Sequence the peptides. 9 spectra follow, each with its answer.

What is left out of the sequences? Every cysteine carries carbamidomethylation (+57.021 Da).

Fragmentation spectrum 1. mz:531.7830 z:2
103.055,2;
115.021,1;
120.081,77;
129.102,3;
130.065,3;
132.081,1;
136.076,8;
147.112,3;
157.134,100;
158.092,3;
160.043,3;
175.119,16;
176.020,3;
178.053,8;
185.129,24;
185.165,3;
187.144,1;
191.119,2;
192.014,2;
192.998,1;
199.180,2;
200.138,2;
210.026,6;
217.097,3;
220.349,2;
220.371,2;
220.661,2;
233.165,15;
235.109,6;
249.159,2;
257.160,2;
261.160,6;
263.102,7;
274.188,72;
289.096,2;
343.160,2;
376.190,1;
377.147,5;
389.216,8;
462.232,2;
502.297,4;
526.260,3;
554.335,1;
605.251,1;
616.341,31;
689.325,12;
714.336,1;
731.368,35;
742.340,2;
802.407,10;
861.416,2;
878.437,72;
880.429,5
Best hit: AIFDNIDVR, probability 99%
Chemical formula: C47H75N13O15 | Share of listed intensity explained: 83% | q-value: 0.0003 | Order not shown by the fragments: A1-I2
Assignments: y1+ +R 175.119 | y2+ +V 274.188 | y3+ +D 389.216 | y4+ +I 502.297 | y5+ +N 616.341 | y6+ +D 731.368 | y7+ +F 878.437 | b2+ +AI 185.129 | y1-NH3+ 158.092 | y2-NH3+ 257.160 | y6-NH3+ 714.336 | y7-NH3+ 861.416 | a2+ 157.134 | int(IF-CO) 233.165 | int(FD-CO) 235.109 | int(IF) 261.160 | int(FD) 263.102 | int(DNI) 343.160 | int(FDN) 377.147 | imm. F 120.081

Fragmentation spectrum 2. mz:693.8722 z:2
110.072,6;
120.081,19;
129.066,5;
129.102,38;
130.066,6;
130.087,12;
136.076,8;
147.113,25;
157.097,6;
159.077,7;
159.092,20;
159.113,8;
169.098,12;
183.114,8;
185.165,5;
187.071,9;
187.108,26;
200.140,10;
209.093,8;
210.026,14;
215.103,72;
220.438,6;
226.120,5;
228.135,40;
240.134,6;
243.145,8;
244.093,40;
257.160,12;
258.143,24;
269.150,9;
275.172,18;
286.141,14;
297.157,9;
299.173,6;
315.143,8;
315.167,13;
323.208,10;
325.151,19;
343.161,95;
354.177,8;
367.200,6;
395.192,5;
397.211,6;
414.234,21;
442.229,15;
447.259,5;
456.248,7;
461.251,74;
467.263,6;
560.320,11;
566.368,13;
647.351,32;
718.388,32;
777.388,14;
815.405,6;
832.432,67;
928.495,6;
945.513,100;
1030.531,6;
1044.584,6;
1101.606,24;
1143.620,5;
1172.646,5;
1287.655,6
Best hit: VDAGVLNASVWQK, probability 99%
Chemical formula: C62H99N17O19 | Share of listed intensity explained: 80% | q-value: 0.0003 | Order not shown by the fragments: V1-D2
Assignments: y1+ +K 147.113 | y2+ +Q 275.172 | y3+ +W 461.251 | y4+ +V 560.320 | y5+ +S 647.351 | y6+ +A 718.388 | y7+ +N 832.432 | y8+ +L 945.513 | y9+ +V 1044.584 | y10+ +G 1101.606 | y11+ +A 1172.646 | b2+ +VD 215.103 | b3+ +A 286.141 | b4+ +G 343.161 | b5+ +V 442.229 | y1-H2O+ 129.102 | y1-NH3+ 130.087 | y2-H2O+ 257.160 | y7-NH3+ 815.405 | y8-NH3+ 928.495 | b4-H2O+ 325.151 | a2+ 187.108 | a3+ 258.143 | a4+ 315.167 | a5+ 414.234 | int(AG) 129.066 | int(GV) 157.097 | int(AS) 159.077 | int(DA) 187.071 | int(LN-CO) 200.140 | int(LN) 228.135 | int(DAG) 244.093 | int(LNA) 299.173 | int(WQ) 315.143 | imm. W 159.092

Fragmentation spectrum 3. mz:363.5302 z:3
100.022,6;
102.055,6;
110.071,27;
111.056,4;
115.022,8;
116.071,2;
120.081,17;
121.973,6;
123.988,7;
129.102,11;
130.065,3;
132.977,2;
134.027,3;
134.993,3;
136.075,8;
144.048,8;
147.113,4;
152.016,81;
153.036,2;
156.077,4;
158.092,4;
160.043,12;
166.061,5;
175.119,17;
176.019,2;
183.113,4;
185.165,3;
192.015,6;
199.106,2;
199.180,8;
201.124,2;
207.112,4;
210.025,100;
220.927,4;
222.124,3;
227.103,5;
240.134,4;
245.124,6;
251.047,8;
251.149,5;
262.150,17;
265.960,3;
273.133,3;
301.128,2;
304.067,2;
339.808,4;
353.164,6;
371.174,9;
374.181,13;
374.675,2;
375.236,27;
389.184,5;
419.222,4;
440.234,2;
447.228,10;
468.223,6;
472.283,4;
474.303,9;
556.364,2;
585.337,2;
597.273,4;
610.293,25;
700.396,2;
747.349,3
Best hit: EKMPEVLSR, probability 99%
Chemical formula: C46H81N13O15S | Share of listed intensity explained: 20% | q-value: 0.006 | Order not shown by the fragments: E1-M3, P4-E5
Assignments: y1+ +R 175.119 | y2+ +S 262.150 | y3+ +L 375.236 | y4+ +V 474.303 | y6+ +PE 700.396 | b3+ +EKM 389.184 | y1-NH3+ 158.092 | y2-NH3+ 245.124 | y5-H2O+ 585.337 | b2-H2O+ 240.134 | b3-H2O+ 371.174 | b4-H2O+ 468.223 | b5-H2O+ 597.273 | a1+ 102.055

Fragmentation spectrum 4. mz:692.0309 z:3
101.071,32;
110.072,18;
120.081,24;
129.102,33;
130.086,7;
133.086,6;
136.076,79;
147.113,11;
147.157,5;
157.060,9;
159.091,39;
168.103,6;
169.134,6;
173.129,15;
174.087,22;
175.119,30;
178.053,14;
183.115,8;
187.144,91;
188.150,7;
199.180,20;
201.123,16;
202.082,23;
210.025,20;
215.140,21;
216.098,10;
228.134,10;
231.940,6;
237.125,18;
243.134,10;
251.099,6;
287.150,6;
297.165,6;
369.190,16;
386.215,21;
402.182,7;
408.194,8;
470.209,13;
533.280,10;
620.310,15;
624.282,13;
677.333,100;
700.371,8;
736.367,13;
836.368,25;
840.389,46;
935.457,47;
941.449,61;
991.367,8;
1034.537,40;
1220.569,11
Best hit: TLQGKPFYVVTYGSFPNR, probability 90%
Chemical formula: C98H144N24O26 | Share of listed intensity explained: 55% | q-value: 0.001 | Order not shown by the fragments: T1-L2, Q3-V10, P16-N17
Assignments: y1+ +R 175.119 | y3+ +PN 386.215 | y4+ +F 533.280 | y5+ +S 620.310 | y6+ +G 677.333 | y7+ +Y 840.389 | y8+ +T 941.449 | b2+ +TL 215.140 | y3-NH3+ 369.190 | a2+ 187.144 | int(VT-CO) 173.129 | int(VT-H2O) 183.115 | int(VT) 201.123 | int(PFY) 408.194 | imm. Q 101.071 | imm. F 120.081 | imm. Y 136.076 | a2+ isotope 188.150

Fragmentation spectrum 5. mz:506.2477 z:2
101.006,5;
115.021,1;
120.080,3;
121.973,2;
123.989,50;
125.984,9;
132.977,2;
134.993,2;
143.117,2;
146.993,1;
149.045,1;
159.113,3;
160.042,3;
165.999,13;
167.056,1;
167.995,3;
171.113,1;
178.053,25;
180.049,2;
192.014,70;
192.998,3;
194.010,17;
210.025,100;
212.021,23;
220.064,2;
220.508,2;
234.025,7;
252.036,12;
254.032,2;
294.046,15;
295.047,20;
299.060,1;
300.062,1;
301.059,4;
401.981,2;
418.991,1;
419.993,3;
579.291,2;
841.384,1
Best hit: VAFDFGEAR, probability 90%
Chemical formula: C46H66N12O14 | Share of listed intensity explained: 2% | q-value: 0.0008 | Order not shown by the fragments: V1-A2, F3-D4, F5-R9
Assignments: y5+ 579.291 | y7+ +FD 841.384 | b2+ +VA 171.113 | a2+ 143.117 | imm. F 120.080

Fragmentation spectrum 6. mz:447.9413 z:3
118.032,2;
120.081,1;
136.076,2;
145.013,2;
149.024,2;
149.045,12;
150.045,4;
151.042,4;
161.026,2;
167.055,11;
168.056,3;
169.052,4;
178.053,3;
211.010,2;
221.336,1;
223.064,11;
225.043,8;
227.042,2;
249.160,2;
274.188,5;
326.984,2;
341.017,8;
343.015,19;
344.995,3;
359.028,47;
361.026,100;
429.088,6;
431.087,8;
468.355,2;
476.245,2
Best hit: KLIIPTSLSDVR, probability 90%
Chemical formula: C60H108N16O18 | Share of listed intensity explained: 3% | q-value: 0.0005 | Order not shown by the fragments: K1-I4, P5-L8, S9-D10, V11-R12
Assignments: y2+ +VR 274.188 | y4+ +SD 476.245 | b4+ 468.355

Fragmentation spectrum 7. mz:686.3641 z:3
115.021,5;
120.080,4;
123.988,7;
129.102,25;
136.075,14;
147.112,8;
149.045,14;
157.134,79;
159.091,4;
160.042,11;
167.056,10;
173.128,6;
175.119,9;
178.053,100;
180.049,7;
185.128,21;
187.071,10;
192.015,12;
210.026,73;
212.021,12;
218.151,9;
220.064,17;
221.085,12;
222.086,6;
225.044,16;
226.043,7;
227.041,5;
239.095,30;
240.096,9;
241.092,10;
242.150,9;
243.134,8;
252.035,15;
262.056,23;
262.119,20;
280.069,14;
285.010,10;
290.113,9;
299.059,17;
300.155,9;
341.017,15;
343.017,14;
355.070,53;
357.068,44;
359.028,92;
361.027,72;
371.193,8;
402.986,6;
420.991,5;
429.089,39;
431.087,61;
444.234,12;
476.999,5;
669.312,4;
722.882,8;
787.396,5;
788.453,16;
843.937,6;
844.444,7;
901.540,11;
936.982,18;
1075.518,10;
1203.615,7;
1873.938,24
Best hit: ALGELEAAVKGDDKAEIEAK, probability 99%
Chemical formula: C88H149N23O33 | Share of listed intensity explained: 19% | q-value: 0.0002 | Order not shown by the fragments: A1-L2, A7-V9, G11-D13, K14-E18
Assignments: y1+ +K 147.112 | y2+ +A 218.151 | y7+ 788.453 | y10+ +GDD 1075.518 | y11+ +K 1203.615 | y14++ +AAV 722.882 | y15++ +E 787.396 | y16++ +L 843.937 | y18++ +GE 936.982 | b2+ +AL 185.128 | b3+ +G 242.150 | b4+ +E 371.193 | y1-H2O+ 129.102 | a2+ 157.134 | y16++ isotope 844.444

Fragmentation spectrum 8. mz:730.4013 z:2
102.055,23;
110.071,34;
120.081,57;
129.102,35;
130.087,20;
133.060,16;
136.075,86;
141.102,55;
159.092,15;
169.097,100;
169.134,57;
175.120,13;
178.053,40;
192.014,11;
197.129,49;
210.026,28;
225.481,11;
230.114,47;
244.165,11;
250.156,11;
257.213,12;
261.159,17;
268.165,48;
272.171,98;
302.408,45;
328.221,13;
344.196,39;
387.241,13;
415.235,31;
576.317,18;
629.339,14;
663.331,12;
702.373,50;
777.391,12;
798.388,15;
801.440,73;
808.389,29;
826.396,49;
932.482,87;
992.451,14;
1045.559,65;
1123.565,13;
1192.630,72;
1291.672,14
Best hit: APVFLMVSTIEPR, probability 99%
Chemical formula: C67H110N16O18S | Share of listed intensity explained: 60% | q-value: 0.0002 | Order not shown by the fragments: A1-P2, S8-E11
Assignments: y1+ +R 175.120 | y2+ +P 272.171 | y6+ 702.373 | y7+ +V 801.440 | y8+ +M 932.482 | y9+ +L 1045.559 | y10+ +F 1192.630 | b2+ +AP 169.097 | b3+ +V 268.165 | b4+ +F 415.235 | b3-H2O+ 250.156 | a2+ 141.102 | int(PV-CO) 169.134 | int(PV) 197.129 | int(FL) 261.159 | int(PVF) 344.196 | imm. E 102.055 | imm. F 120.081

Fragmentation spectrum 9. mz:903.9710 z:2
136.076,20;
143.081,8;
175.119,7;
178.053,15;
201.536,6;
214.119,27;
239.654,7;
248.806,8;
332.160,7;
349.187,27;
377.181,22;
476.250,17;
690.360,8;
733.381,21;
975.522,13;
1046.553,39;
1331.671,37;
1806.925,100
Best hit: AAAYVADVANKGETIASR, probability 90%
Chemical formula: C77H127N23O27 | Share of listed intensity explained: 77% | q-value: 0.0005 | Order not shown by the fragments: A6-V8, N10-K11, G12-S17
Assignments: y1+ +R 175.119 | y7+ 733.381 | y9+ +NK 975.522 | y10+ +A 1046.553 | b2+ +AA 143.081 | b3+ +A 214.119 | b4+ +Y 377.181 | b5+ +V 476.250 | a4+ 349.187 | precursor+ 1806.925 | imm. Y 136.076

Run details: Enzymatic digestion was performed using trypsin. Note that the instrument was Orbitrap Fusion. Charge deconvolution was applied to those fragments whose charge was readable.